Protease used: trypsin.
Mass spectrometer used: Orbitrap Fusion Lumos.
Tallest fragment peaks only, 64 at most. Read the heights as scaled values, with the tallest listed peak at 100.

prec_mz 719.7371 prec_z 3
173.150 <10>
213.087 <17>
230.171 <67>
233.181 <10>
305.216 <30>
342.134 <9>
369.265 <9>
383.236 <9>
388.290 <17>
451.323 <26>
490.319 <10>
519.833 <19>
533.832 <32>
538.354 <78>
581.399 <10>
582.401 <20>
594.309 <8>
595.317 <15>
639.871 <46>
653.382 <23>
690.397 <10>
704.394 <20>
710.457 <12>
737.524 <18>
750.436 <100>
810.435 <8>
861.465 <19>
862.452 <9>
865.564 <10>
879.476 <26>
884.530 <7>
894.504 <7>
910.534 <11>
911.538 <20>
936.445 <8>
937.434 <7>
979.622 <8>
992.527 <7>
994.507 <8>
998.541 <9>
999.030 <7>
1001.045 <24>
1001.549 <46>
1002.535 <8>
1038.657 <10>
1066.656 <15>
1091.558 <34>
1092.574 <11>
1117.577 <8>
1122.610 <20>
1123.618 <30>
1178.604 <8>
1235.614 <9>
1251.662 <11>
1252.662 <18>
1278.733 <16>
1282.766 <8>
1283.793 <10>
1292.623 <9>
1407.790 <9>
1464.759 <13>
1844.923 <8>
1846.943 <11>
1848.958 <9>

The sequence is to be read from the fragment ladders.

With a charge of 3+, the precursor at m/z 719.7371 amounts to 2156.189 Da as a neutral molecule.

y ions read from the C-terminal end; the starting point is water plus a proton (19.018):
y1 451.323: +432.305 = K(+304.21)
y2 538.354: +87.031 = S
y3 653.382: +115.028 = D
y4 750.436: +97.054 = P
y5 879.476: +129.040 = E
y6 994.507: +115.031 = D
y7 1091.558: +97.051 = P
y9 1235.614: +144.056 = a mass that would fit G + S
The gap from the last y ion to the whole peptide (MH+) is 921.58, which corresponds to a gap that this step does not resolve

From a start of one proton (1.007), the b ions read from the N-terminal end:
b1 737.524: +736.517 = K(+304.21) with the terminal +304.21
b? 979.622: +242.098 = a mass that would fit N + Q
b? 1066.656: +87.034 = S
b? 1278.733: +212.077 = a mass that would fit D + P
b? 1407.790: +129.057 = E

Given the precursor mass, the b ion at 737.524 and the y ion at 1235.614 break bonds that are 185.07 apart: a mass that would fit A + N, or G + Q
Given the precursor mass, the b ion at 979.622 and the y ion at 1235.614 break bonds that are 57.03 apart: G

From these steps alone: [TMTpro]-K[TMTpro][185.07 Da]GSPDEPDSK[TMTpro].

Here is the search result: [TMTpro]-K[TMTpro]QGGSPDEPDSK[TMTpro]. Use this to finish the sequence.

185.07 = QG (calculated 185.080)
The whole peptide comes to 2156.189 Da, against 2156.189 measured.

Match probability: 99%
What each peak is: internal PD (213.087); whole tag (305.216); internal PDE (342.134); b1++ (369.265); y1 (451.323); b4++ (490.319); b5++ (533.832); y2 (538.354); b7++ (639.871); y3 (653.382); b8++ (704.394); b1 (737.524); y4 (750.436); b10++ (810.435); y5-H2O (861.465); y5-NH3 (862.452); y5 (879.476); b4 (979.622); y6 (994.507); a5 (1038.657); b5 (1066.656); y7 (1091.558); y9 (1235.614); b7 (1278.733); b8 (1407.790)